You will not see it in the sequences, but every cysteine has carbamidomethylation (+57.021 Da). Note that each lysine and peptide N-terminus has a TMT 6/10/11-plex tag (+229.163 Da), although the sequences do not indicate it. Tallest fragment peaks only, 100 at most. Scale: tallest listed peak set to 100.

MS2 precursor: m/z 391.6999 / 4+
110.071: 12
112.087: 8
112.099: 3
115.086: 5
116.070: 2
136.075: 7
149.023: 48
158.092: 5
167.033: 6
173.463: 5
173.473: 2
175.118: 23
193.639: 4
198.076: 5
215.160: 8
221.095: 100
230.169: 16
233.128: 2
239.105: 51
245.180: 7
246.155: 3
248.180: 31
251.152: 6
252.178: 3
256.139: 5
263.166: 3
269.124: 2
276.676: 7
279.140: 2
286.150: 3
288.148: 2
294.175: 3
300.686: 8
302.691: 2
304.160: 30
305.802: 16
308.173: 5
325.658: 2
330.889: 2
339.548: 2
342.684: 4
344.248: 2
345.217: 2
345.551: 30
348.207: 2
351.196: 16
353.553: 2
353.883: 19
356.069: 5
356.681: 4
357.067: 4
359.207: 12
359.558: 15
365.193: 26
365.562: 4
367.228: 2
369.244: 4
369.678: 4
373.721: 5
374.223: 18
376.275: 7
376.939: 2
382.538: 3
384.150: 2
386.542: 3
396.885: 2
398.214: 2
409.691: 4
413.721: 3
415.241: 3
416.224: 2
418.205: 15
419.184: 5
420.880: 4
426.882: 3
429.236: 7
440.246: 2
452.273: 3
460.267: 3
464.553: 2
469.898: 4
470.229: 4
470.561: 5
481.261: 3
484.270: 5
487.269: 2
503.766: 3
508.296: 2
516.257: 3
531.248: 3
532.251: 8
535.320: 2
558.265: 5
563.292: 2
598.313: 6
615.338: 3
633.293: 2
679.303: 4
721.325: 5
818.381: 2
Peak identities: {"175.12": "y1 +R", "304.16": "y2 +E", "419.18": "y3 +D", "288.15": "y4^2 +R", "369.68": "y5^2 +Y", "418.21": "y6^2 +P", "279.14": "y6^3", "532.25": "y8^2 +NN", "193.64": "b1^2 +R", "251.15": "b2^2 +D", "615.34": "b3 +N", "308.17": "b3^2", "365.19": "b4^2 +N", "413.72": "b5^2 +P", "382.54": "b7^3 +YR", "420.88": "b8^3 +D", "158.09": "y1-NH3", "286.15": "y2-H2O", "558.27": "y4-NH3", "721.33": "y5-NH3", "818.38": "y6-NH3", "409.69": "y6-NH3^2", "484.27": "b2-NH3", "598.31": "b3-NH3", "356.68": "b4-NH3^2", "112.09": "Imm-R-NH3", "136.08": "Imm-Y", "230.17": "cleaved tag"}
Peptide candidates:
- RDNNPYRDER: 0.99
PTMs: only the fixed ones | Formula: C61[13C]4H103N22[15N]O22 | Monoisotopic mass: 1562.7753 Da | Matched intensity: 27% | Bond coverage: 9 of 9 | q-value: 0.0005 | Protein: 5'-3' exoribonuclease (CTHT_0008830, G0S058) | Species: Chaetomium thermophilum

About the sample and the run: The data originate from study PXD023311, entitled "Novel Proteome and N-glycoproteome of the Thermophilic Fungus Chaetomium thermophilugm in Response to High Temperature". Sample from Thermochaetoides thermophila. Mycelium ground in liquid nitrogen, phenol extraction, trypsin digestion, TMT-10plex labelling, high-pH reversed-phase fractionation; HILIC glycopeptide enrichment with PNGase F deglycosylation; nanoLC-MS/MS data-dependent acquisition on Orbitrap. Conditions of this sample: strain: CGMCC 3.17990; material: mycelium; medium: CCM medium; time: 3 days growth; temperature: 30, 50 and 55 °C mixed in one TMT set; fraction: 5. Peptides were generated by digestion with trypsin. These are HCD spectra acquired on Q Exactive Plus.